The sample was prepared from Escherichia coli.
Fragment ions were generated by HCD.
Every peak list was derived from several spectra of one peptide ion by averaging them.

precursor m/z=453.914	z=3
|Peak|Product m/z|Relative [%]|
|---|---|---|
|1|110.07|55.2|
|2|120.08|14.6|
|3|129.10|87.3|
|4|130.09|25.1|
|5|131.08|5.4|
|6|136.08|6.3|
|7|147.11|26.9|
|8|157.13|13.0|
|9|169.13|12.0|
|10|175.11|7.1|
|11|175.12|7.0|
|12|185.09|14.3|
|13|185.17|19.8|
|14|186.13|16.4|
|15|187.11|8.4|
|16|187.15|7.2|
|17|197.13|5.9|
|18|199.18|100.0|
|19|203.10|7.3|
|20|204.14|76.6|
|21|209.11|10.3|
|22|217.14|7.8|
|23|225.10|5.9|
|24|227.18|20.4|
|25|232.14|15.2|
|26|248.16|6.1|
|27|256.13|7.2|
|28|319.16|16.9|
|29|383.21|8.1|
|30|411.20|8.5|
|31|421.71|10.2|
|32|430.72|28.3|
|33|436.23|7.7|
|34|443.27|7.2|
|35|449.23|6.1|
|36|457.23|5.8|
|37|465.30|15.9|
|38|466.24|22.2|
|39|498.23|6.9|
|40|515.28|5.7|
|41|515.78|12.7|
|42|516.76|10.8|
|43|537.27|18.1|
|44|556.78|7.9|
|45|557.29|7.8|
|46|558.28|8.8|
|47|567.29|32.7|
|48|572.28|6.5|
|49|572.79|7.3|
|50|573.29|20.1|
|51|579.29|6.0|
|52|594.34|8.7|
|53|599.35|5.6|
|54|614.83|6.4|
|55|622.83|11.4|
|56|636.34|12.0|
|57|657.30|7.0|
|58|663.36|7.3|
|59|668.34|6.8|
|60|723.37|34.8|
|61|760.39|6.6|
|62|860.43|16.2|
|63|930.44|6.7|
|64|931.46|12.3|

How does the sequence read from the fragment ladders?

The precursor ion (m/z 453.914, charge 3+) has a neutral mass of 1358.720 Da.

y ladder, starting at 19.018 for water plus a proton, read from the C-terminus:
y1 147.11: +128.09 = K
y2 204.14: +57.03 = G
y3 319.16: +115.02 = D
y4 466.24: +147.08 = F
y5 537.27: +71.03 = A
y6 636.34: +99.07 = V
y7 723.37: +87.03 = S
y8 860.43: +137.06 = H
y9 931.46: +71.03 = A
Mass difference, last y ion to MH+: 428.27 = a gap that this step does not resolve

That gives [gap 428.27]AHSVAFDGK; these steps do not settle the rest.

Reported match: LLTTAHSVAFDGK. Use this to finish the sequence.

Gap 428.27 -> LLTT (428.263)
Whole peptide: calculated 1358.719 Da, measured 1358.720.

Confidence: almost certain, 99%
Fragment annotation:
| m/z | ion |
|---|---|
| 147.11 | y1 |
| 204.14 | y2 |
| 319.16 | y3 |
| 466.24 | y4 |
| 537.27 | y5 |
| 636.34 | y6 |
| 723.37 | y7 |
| 860.43 | y8 |
| 430.72 | y8++ |
| 931.46 | y9 |
| 516.76 | y10++ |
| 567.29 | y11++ |
| 227.18 | b2 |
| 129.10 | y1-H2O |
| 130.09 | y1-NH3 |
| 186.13 | y2-H2O |
| 187.11 | y2-NH3 |
| 421.71 | y8-H2O++ |
| 457.23 | y9-H2O++ |
| 558.28 | y11-H2O++ |
| 614.83 | y12-H2O++ |
| 199.18 | a2 |
| 175.11 | int(TT-CO) |
| 185.09 | int(TT-H2O) |
| 203.10 | int(TT) |
| 209.11 | int(AH) |
| 225.10 | int(HS) |
| 411.20 | int(TTAH) |
| 110.07 | immonium H |
| 120.08 | immonium F |